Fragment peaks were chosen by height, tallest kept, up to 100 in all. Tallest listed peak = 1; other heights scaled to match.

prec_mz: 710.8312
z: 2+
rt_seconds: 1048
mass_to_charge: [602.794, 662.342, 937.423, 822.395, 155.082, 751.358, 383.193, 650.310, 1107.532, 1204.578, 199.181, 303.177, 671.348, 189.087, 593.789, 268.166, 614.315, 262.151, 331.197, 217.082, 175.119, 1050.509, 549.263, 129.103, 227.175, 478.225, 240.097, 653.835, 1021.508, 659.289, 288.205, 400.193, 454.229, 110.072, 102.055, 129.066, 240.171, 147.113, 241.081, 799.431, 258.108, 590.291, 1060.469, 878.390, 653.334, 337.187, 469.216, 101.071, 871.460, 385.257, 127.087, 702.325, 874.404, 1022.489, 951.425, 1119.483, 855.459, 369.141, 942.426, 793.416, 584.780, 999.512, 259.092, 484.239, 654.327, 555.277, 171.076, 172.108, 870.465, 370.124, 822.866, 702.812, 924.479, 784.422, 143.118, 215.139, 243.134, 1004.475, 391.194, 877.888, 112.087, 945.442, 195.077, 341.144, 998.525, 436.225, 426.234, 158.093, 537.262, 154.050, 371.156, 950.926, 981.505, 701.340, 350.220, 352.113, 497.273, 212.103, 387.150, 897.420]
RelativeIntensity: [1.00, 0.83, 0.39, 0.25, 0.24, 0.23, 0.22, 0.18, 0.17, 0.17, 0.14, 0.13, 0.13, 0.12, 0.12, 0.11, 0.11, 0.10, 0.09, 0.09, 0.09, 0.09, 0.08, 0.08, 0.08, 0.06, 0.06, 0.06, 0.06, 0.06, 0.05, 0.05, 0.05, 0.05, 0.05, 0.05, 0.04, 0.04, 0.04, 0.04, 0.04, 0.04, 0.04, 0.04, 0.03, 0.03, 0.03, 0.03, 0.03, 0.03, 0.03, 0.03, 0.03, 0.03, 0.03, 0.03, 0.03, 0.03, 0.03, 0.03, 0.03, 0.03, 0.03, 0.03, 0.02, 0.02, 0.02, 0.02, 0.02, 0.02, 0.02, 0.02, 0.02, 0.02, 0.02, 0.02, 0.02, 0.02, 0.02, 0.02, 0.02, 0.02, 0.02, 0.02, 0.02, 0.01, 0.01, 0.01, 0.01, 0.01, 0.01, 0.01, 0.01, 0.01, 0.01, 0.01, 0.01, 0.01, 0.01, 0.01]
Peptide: SEPGLDATTASESR
Estimated confidence: confident, 99%
PTMs: none
Chemical formula: C56H93N17O26
Calculated monoisotopic mass: 1419.6478 Da
Precursor mass error: +0.1 ppm
Explained intensity: 55%
Bonds covered: 12 of 13
Source protein: Inverted formin-2 (INF2, Q27J81)
Organism: Homo sapiens
Order not shown by the fragments: S1-E2
Fragment ions: 175.119 y1; 262.151 y2; 391.194 y3; 478.225 y4; 549.263 y5; 650.310 y6; 751.358 y7; 822.395 y8; 937.423 y9; 469.216 y9^2+; 1050.509 y10; 1107.532 y11; 1204.578 y12; 602.794 y12^2+; 217.082 b2; 371.156 b4; 484.239 b5; 158.093 y1-NH3; 593.789 y12-H2O^2+; 189.087 a2; 702.325 precursor-NH3^2+; 127.087 int(PG-CO); 155.082 int(PG); 268.166 int(PGL); 383.193 int(PGLD); 454.229 int(PGLDA); 555.277 int(PGLDAT); 102.055 imm(E); 112.087 imm(R-NH3)

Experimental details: Species of origin: Homo sapiens. Sample details: run type: fraction series; strain: Hep3B; material: cells; health: hepatocellular carcinoma; method: Q Exactive, data-dependent LC-MS/MS; fraction: fraction 14. The fragments were produced by HCD.